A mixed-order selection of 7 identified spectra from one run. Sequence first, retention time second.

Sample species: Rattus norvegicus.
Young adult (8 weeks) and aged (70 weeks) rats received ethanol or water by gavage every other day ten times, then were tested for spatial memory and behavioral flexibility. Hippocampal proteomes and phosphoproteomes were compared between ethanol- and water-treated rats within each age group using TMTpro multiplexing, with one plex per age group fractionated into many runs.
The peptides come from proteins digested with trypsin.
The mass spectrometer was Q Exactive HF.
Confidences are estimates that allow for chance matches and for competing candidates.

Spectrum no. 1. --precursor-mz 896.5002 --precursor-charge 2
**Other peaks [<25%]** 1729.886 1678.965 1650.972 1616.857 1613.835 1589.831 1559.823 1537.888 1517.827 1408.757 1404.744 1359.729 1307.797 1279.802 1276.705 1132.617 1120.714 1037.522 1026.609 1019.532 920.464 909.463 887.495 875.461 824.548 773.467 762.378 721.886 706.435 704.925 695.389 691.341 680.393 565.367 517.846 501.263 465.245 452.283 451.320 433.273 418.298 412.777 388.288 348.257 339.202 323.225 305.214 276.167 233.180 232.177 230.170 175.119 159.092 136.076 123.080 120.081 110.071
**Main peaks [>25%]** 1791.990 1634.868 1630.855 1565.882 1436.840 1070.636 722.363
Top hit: (tmtpro)-QSSDPTVLWSLVR (very strong)
Ion assignments: [(159.09, "Imm-W"), (175.12, "y_1+"), (305.21, "intact tag"), (433.27, "b_1+"), (722.36, "b_4+"), (773.47, "y_6+"), (887.50, "precursor-H2O++"), (920.46, "b_6+"), (1019.53, "b_7+"), (1070.64, "y_9+"), (1132.62, "b_8+"), (1359.73, "y_12+"), (1791.99, "precursor+")]
tR = 87.2 min

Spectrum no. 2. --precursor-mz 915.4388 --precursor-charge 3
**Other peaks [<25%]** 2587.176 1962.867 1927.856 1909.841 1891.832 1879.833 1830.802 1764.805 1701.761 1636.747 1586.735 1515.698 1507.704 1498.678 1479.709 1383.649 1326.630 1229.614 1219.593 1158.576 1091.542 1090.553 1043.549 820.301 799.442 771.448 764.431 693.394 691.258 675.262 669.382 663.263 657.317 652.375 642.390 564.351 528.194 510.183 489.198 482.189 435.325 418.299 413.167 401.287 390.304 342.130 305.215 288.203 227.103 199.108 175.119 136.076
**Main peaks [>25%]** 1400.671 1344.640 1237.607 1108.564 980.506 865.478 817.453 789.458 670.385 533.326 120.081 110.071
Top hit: (tmtpro)-IDHFPEDADYEQDTAEYLLR (very strong)
Ion assignments: [(110.07, "Imm-H"), (120.08, "Imm-F"), (136.08, "Imm-Y"), (175.12, "y_1+"), (199.11, "internal PE-CO"), (227.10, "internal PE"), (288.20, "y_2+"), (305.22, "intact tag"), (342.13, "internal PED"), (390.30, "a_1+"), (401.29, "y_3+"), (413.17, "internal PEDA"), (418.30, "b_1+"), (489.20, "internal FPED"), (528.19, "internal PEDAD"), (533.33, "b_2+"), (564.35, "y_4+"), (642.39, "a_3+"), (652.38, "b_3-H2O+"), (670.39, "b_3+"), (691.26, "internal PEDADY"), (693.39, "y_5+"), (764.43, "y_6+"), (789.46, "a_4+"), (799.44, "b_4-H2O+"), (817.45, "b_4+"), (865.48, "y_7+"), (980.51, "y_8+"), (1043.55, "b_6+"), (1090.55, "y_9-H2O+"), (1091.54, "y_9-NH3+"), (1108.56, "y_9+"), (1158.58, "b_7+"), (1219.59, "y_10-H2O+"), (1229.61, "b_8+"), (1237.61, "y_10+"), (1326.63, "b_9-H2O+"), (1344.64, "b_9+"), (1383.65, "y_11-NH3+"), (1400.67, "y_11+"), (1479.71, "a_10+"), (1498.68, "y_12-NH3+"), (1507.70, "b_10+"), (1515.70, "y_12+"), (1586.74, "y_13+"), (1636.75, "b_11+"), (1701.76, "y_14+"), (1764.81, "b_12+"), (1830.80, "y_15+"), (1879.83, "b_13+"), (1909.84, "y_16-H2O+"), (1927.86, "y_16+"), (1962.87, "b_14-H2O+")]
tR = 79.8 min

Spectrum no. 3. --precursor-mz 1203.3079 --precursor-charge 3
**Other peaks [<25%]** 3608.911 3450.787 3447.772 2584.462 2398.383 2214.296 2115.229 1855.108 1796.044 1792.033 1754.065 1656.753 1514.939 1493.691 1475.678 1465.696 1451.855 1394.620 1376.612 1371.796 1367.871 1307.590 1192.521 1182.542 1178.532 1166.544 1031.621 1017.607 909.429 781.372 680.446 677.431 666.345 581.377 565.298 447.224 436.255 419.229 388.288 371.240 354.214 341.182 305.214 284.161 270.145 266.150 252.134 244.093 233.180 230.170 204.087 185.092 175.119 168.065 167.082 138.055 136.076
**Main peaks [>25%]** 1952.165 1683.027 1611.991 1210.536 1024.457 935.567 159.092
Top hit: (tmtpro)-METDQDWPSVYPTAAPFK(tmtpro)PSAVPLPVR (very strong)
Ion assignments: [(136.08, "Imm-Y"), (159.09, "Imm-W"), (167.08, "internal PS-H2O"), (175.12, "y_1+"), (185.09, "internal PS"), (244.09, "internal DQ"), (252.13, "internal PTA-H2O"), (266.15, "internal PSV-H2O"), (270.15, "internal PTA"), (284.16, "internal PSV"), (305.21, "intact tag"), (341.18, "internal PTAA"), (354.21, "y_3-NH3+"), (371.24, "y_3+"), (436.26, "b_1+"), (447.22, "internal PSVY"), (565.30, "b_2+"), (581.38, "y_5+"), (666.35, "b_3+"), (677.43, "internal PFK(tmtpro)"), (680.45, "y_6+"), (781.37, "b_4+"), (909.43, "b_5+"), (935.57, "y_9+"), (1024.46, "b_6+"), (1182.54, "a_7+"), (1192.52, "b_7-H2O+"), (1210.54, "b_7+"), (1307.59, "b_8+"), (1367.87, "y_10+"), (1376.61, "b_9-H2O+"), (1394.62, "b_9+"), (1465.70, "a_10+"), (1475.68, "b_10-H2O+"), (1493.69, "b_10+"), (1514.94, "y_11+"), (1611.99, "y_12+"), (1656.75, "b_11+"), (1683.03, "y_13+"), (1754.07, "y_14+"), (1855.11, "y_15+"), (1952.17, "y_16+"), (2115.23, "y_17+"), (2214.30, "y_18+"), (2398.38, "y_20+"), (2584.46, "y_21+")]
tR = 90.4 min

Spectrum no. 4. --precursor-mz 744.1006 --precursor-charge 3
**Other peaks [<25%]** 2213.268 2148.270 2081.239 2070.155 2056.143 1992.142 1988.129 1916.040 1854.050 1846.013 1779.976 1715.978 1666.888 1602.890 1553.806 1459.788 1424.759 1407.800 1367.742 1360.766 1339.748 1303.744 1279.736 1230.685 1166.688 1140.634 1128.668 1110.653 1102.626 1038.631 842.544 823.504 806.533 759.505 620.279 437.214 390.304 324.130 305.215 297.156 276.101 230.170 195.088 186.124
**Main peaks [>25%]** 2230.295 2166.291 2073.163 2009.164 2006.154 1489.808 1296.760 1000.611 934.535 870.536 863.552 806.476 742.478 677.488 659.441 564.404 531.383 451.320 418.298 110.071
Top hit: (tmtpro)-LLQM(ox)QPAQHGEIIK(tmtpro) (very strong)
Ion assignments: [(110.07, "Imm-H"), (195.09, "internal HG"), (276.10, "internal QM(ox)"), (297.16, "internal QPA"), (305.22, "intact tag"), (324.13, "internal HGE"), (390.30, "a_1+"), (418.30, "b_1+"), (437.21, "internal HGEI"), (451.32, "y_1+"), (531.38, "b_2+"), (564.40, "y_2+"), (620.28, "internal PAQHGE"), (659.44, "b_3+"), (677.49, "y_3+"), (742.48, "b_4-CH4SO+"), (806.48, "b_4+"), (806.53, "y_4+"), (863.55, "y_5+"), (870.54, "b_5-CH4SO+"), (934.54, "b_5+"), (1000.61, "y_6+"), (1038.63, "b_7-CH4SO+"), (1102.63, "b_7+"), (1110.65, "y_7-H2O+"), (1128.67, "y_7+"), (1166.69, "b_8-CH4SO+"), (1230.69, "b_8+"), (1279.74, "y_9-NH3+"), (1296.76, "y_9+"), (1303.74, "b_9-CH4SO+"), (1339.75, "a_9+"), (1360.77, "b_10-CH4SO+"), (1367.74, "b_9+"), (1407.80, "y_10-NH3+"), (1424.76, "b_10+"), (1489.81, "b_11-CH4SO+"), (1553.81, "b_11+"), (1602.89, "b_12-CH4SO+"), (1666.89, "b_12+"), (1715.98, "b_13-CH4SO+"), (1779.98, "b_13+"), (2230.30, "precursor+")]
tR = 54.1 min

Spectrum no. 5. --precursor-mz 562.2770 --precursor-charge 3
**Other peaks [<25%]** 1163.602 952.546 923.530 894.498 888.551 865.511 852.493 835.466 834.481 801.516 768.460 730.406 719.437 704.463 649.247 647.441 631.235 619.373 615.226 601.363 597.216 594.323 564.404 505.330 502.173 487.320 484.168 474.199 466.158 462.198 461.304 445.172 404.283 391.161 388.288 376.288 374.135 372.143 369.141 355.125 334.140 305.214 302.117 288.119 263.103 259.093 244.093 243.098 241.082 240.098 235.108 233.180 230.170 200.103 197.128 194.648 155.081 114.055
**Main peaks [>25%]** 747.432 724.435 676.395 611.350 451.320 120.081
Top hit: (ac)-AEEQDFAQLC(cam)K(tmtpro) (very strong)
Ion assignments: [(114.06, "b_1+"), (120.08, "Imm-F"), (200.10, "internal AQ"), (235.11, "internal DF-CO"), (241.08, "internal EE-H2O"), (243.10, "b_2+"), (244.09, "internal QD"), (259.09, "internal EE"), (263.10, "internal DF"), (305.21, "intact tag"), (334.14, "internal DFA"), (372.14, "b_3+"), (391.16, "internal QDF"), (451.32, "y_1+"), (462.20, "internal QDFA"), (594.32, "y_2-NH3+"), (597.22, "b_5-H2O+"), (611.35, "y_2+"), (615.23, "b_5+"), (724.44, "y_3+"), (834.48, "y_4-H2O+"), (835.47, "y_4-NH3+"), (852.49, "y_4+"), (923.53, "y_5+")]
tR = 72.6 min

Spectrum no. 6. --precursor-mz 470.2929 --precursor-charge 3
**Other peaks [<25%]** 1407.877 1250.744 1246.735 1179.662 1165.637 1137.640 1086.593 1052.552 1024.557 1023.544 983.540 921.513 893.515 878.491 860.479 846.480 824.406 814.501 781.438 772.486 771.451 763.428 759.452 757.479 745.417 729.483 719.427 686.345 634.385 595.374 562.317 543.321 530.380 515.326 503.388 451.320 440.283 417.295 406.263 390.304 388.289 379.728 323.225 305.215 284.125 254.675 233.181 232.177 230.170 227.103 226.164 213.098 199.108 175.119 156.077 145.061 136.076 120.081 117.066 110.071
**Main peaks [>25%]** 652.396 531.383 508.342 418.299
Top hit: (tmtpro)-LIPEGSGK(tmtpro) (very strong)
Ion assignments: [(117.07, "internal GS-CO"), (145.06, "internal GS"), (199.11, "internal PE-CO"), (226.16, "y_1++"), (227.10, "internal PE"), (254.68, "y_2++"), (284.13, "internal PEG"), (305.22, "intact tag"), (390.30, "a_1+"), (418.30, "b_1+"), (451.32, "y_1+"), (503.39, "a_2+"), (508.34, "y_2+"), (531.38, "b_2+"), (595.37, "y_3+"), (634.39, "y_4-H2O+"), (652.40, "y_4+"), (729.48, "a_4+"), (757.48, "b_4+"), (763.43, "y_5-H2O+"), (781.44, "y_5+"), (814.50, "b_5+"), (860.48, "y_6-H2O+"), (878.49, "y_6+")]
tR = 54.6 min

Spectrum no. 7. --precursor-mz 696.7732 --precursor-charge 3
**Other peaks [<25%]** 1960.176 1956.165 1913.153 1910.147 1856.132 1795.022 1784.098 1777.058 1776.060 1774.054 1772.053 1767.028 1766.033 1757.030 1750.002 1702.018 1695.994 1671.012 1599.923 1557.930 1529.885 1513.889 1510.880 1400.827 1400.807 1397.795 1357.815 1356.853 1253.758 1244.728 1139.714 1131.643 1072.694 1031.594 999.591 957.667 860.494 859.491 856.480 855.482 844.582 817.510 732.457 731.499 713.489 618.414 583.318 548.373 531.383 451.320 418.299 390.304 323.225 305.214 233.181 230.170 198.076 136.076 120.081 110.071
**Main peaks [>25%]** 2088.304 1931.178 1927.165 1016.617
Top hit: (tmtpro)-LLSLLLDQRPSPK(tmtpro) (very strong)
Ion assignments: [(305.21, "intact tag"), (390.30, "a_1+"), (418.30, "b_1+"), (451.32, "y_1+"), (531.38, "b_2+"), (548.37, "y_2+"), (618.41, "b_3+"), (713.49, "b_4-H2O+"), (731.50, "b_4+"), (732.46, "y_4+"), (844.58, "b_5+"), (957.67, "b_6+"), (999.59, "y_6-NH3+"), (1016.62, "y_6+"), (1072.69, "b_7+"), (1131.64, "y_7+"), (1244.73, "y_8+"), (1356.85, "b_9+"), (1357.82, "y_9+"), (1557.93, "y_11+"), (1671.01, "y_12+"), (2088.30, "precursor+")]
tR = 88.5 min